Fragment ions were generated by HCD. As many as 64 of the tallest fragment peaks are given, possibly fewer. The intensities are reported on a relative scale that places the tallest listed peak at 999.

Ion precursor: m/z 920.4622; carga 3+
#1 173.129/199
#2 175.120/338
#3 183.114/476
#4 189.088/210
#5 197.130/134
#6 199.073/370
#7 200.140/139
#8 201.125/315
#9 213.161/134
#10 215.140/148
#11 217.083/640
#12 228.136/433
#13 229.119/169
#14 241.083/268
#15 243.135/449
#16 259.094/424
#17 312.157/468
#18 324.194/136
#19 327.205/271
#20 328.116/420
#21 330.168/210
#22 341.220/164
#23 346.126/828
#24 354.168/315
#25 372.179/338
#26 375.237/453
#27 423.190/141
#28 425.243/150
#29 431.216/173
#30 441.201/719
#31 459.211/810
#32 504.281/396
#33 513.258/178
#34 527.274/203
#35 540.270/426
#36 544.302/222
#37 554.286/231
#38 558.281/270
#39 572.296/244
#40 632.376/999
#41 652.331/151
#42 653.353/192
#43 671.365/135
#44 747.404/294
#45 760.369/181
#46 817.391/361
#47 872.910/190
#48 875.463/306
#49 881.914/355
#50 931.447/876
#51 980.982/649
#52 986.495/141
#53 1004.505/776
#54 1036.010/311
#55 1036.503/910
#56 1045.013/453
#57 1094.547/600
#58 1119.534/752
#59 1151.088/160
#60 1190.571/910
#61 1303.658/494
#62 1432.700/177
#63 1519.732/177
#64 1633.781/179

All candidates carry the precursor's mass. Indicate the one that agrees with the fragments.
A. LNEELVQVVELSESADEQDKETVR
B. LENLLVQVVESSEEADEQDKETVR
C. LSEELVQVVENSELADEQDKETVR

LSEELVQVVENSELADEQDKETVR, choice C.

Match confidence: 0.99
Matched peaks:
m/z 175.120: y1
m/z 375.237: y3
m/z 504.281: y4
m/z 632.376: y5
m/z 747.404: y6
m/z 875.463: y7
m/z 1004.505: y8
m/z 1119.534: y9
m/z 1190.571: y10
m/z 1303.658: y11
m/z 652.331: y11++
m/z 1432.700: y12
m/z 1519.732: y13
m/z 760.369: y13++
m/z 1633.781: y14
m/z 817.391: y14++
m/z 881.914: y15++
m/z 931.447: y16++
m/z 980.982: y17++
m/z 1045.013: y18++
m/z 1094.547: y19++
m/z 1151.088: y20++
m/z 201.125: b2
m/z 330.168: b3
m/z 459.211: b4
m/z 572.296: b5
m/z 671.365: b6
m/z 986.495: y8-H2O
m/z 872.910: y15-H2O++
m/z 1036.010: y18-H2O++
m/z 1036.503: y18-NH3++
m/z 183.114: b2-H2O
m/z 312.157: b3-H2O
m/z 441.201: b4-H2O
m/z 554.286: b5-H2O
m/z 653.353: b6-H2O
m/z 173.129: a2
m/z 431.216: a4
m/z 544.302: a5
m/z 189.088: SE-CO internal
m/z 199.073: SE-H2O internal
m/z 200.140: VQ-CO internal
m/z 213.161: LV internal
m/z 215.140: EL-CO internal
m/z 217.083: SE internal
m/z 228.136: VQ internal
m/z 229.119: VE internal
m/z 241.083: EE-H2O internal
m/z 243.135: EL internal
m/z 259.094: EE internal
m/z 327.205: VQV internal
m/z 328.116: SEE-H2O internal
m/z 341.220: LVQ internal
m/z 346.126: SEE internal
m/z 354.168: EEL-H2O internal
m/z 372.179: EEL internal